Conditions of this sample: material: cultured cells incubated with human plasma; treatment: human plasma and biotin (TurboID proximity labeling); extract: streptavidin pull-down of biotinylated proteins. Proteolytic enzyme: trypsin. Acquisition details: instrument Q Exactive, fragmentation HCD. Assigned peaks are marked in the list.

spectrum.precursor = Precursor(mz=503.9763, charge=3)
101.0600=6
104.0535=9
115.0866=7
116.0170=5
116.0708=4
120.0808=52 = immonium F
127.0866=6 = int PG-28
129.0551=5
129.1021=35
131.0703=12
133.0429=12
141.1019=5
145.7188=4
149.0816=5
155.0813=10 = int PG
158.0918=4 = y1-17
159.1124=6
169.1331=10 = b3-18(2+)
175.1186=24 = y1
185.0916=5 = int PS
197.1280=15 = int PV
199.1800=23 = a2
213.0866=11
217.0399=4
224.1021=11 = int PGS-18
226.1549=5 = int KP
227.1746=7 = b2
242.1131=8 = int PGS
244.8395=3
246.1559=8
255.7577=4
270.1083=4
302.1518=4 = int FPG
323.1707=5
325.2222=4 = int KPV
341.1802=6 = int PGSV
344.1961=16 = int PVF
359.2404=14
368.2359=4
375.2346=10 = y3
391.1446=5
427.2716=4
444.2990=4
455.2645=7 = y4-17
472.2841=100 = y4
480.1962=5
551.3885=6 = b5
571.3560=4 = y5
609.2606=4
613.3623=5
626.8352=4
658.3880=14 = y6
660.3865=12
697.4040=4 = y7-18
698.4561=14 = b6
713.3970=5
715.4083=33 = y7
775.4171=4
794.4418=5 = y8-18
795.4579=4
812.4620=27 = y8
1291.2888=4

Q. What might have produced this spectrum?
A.
- LLKPVFPGSVPSIR, 0.99